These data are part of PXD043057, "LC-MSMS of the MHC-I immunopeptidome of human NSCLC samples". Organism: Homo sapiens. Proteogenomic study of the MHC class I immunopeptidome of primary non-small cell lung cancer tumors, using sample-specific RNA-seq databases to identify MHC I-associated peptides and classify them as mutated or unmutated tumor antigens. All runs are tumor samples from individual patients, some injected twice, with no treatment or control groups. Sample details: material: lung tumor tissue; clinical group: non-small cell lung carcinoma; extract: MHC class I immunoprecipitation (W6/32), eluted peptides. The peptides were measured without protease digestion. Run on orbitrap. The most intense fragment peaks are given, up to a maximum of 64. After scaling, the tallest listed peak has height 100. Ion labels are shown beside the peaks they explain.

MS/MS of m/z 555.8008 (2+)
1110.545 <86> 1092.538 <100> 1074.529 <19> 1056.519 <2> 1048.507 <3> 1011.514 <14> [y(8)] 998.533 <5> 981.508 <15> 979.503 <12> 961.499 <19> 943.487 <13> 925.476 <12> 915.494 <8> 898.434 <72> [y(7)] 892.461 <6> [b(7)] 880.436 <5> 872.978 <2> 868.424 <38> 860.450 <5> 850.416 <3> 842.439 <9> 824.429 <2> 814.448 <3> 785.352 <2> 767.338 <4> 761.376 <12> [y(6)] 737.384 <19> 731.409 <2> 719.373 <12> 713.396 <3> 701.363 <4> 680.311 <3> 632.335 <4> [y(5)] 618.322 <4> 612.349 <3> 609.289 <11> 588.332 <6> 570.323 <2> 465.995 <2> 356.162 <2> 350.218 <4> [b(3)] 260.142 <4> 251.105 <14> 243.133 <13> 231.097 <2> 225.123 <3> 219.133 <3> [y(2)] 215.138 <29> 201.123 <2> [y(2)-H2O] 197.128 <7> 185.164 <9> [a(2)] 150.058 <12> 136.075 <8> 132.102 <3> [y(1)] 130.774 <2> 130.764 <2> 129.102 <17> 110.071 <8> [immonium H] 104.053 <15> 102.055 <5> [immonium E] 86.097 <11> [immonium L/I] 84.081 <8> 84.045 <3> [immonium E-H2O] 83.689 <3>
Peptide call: VLHERQESL - 99%
Mods: none | Chemical formula: C47H79N15O16 | Calculated monoisotopic mass: 1109.5829 Da | Error: +3.7 ppm | Matched intensity: 21% | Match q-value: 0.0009 | From protein: Microtubule-actin cross-linking factor 1, isoforms 1/2/3/4/5 (MACF1, Q9UPN3) | Location: 4452-4460 | Neutral mass: 1109.587 Da
Probably co-isolated: ELMKKTETM (2+, m/z 555.78): 150.06 -> y(1), 243.13 -> b(2), 251.11 -> y(2), 609.29 -> y(5), 731.41 -> b(6), 737.38 -> y(6), 860.45 -> b(7), 868.42 -> y(7), 961.50 -> b(8), 981.51 -> y(8)